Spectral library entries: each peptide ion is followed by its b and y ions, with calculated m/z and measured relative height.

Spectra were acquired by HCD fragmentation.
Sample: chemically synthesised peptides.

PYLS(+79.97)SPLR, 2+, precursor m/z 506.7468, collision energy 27
175.119 280 y1
261.123 999 b2
288.203 40 y2
374.207 160 b3
376.689 70 y6^2
385.256 170 y3
472.288 340 y4
639.286 170 y5
752.370 290 y6
915.434 270 y7

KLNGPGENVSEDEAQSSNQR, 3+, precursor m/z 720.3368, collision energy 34
175.119 170 y1
242.186 30 b2
303.178 90 y2
356.229 60 b3
405.709 20 b8^2
413.251 40 b4
417.220 100 y3
455.243 50 b9^2
498.759 50 b10^2
504.252 360 y4
591.284 999 y5
620.794 30 b12^2
696.367 150 b7
719.343 659 y6
720.834 230 b14^2
790.380 470 y7
810.410 350 b8
902.391 60 y17^2
909.479 200 b9
919.423 160 y8
996.511 90 b10
1034.450 210 y9
1125.553 40 b11
1163.492 90 y10
1240.580 70 b12
1250.524 100 y11

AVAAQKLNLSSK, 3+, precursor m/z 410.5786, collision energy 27
147.113 40 y1
171.113 230 b2
234.145 60 y2
242.150 30 b3
321.177 60 y3
395.245 30 y7^2
434.261 30 y4
459.274 60 y8^2
494.793 220 y9^2
530.311 999 y10^2
548.304 70 y5
579.846 40 y11^2
661.388 170 y6
789.483 170 y7
917.541 40 y8

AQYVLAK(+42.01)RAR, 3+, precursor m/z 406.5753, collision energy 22
200.103 110 b2
322.204 10 y5^2
363.166 10 b3
378.746 50 y6^2
428.280 130 y7^2
509.811 999 y8^2
573.841 50 y9^2

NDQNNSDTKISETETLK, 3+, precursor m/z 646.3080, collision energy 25
147.113 90 y1
230.077 150 b2
260.197 30 y2
358.136 80 b3
361.245 80 y3
404.208 30 y7^2
460.750 20 y8^2
472.179 40 b4
490.287 60 y4
509.215 40 b9^2
591.335 170 y5
632.835 80 y11^2
720.377 200 y6
733.373 70 y13^2
790.394 140 y14^2
807.409 999 y7
854.423 50 y15^2
911.937 60 y16^2
920.494 350 y8
1017.423 90 b9

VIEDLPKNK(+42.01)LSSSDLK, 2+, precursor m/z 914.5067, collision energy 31
147.113 160 y1
213.160 370 b2
260.197 290 y2
342.202 80 b3
375.224 70 y3
457.229 549 b4
462.256 60 y4
540.308 20 b9^2
549.288 70 y5
570.313 90 b5
581.327 50 y10^2
629.854 450 y11^2
636.320 220 y6
686.396 180 y12^2
743.909 140 y13^2
749.404 130 y7
808.430 250 y14^2
864.973 110 y15^2
919.509 100 y8
1033.552 200 y9
1079.609 50 b9
1161.647 90 y10
1192.694 50 b10
1258.700 999 y11
1371.784 80 y12
1486.811 60 y13
1568.817 120 b14
1615.854 110 y14

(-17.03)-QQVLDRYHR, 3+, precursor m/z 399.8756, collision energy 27
175.119 100 y1
240.098 240 b2
312.178 30 y2
316.175 170 y4^2
339.166 60 b3
373.688 420 y5^2
430.230 999 y6^2
475.241 20 y3
479.764 629 y7^2
543.794 10 y8^2

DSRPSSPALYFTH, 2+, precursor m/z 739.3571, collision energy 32
156.077 999 y1
257.124 450 y2
359.167 100 b3
399.691 30 b8^2
404.193 180 y3
456.233 80 b9^2
537.764 70 b10^2
567.256 100 y4
611.299 10 b11^2
630.284 40 b6
661.822 30 b12^2
680.340 20 y5
681.844 240 y12^2
798.374 140 b8
848.430 30 y7
911.458 330 b9
1074.521 230 b10
1119.547 40 y10
1221.590 150 b11
1322.638 140 b12

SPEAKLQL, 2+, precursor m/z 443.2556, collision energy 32
132.102 190 y1
185.092 410 b2
260.160 100 y2
314.135 140 b3
373.245 70 y3
385.172 130 b4
399.740 999 y7^2
501.340 160 y4
513.267 40 b5
572.377 440 y5
626.351 70 b6
701.419 440 y6
754.409 30 b7
798.472 50 y7

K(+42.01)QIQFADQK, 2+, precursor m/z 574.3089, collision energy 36
147.113 200 y1
275.171 370 y2
299.171 999 b2
390.198 260 y3
412.255 270 b3
461.235 270 y4
540.314 50 b4
608.304 380 y5
687.382 20 b5
736.362 160 y6
758.420 10 b6
849.446 460 y7
977.505 60 y8

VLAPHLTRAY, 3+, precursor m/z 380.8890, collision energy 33
182.081 30 y1
213.160 40 b2
380.709 999 y6^2
409.219 30 y3
429.235 589 y7^2
464.754 70 y8^2
510.267 360 y4
521.296 20 y9^2
623.351 849 y5
760.410 380 y6
857.463 190 y7
928.500 10 y8

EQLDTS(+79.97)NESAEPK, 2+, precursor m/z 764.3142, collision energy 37
147.113 200 y1
244.166 999 y2
258.108 380 b2
373.208 70 y3
444.245 90 y4
471.184 40 y8^2
531.277 200 y5
660.320 80 y6
774.363 110 y7
1157.436 40 y10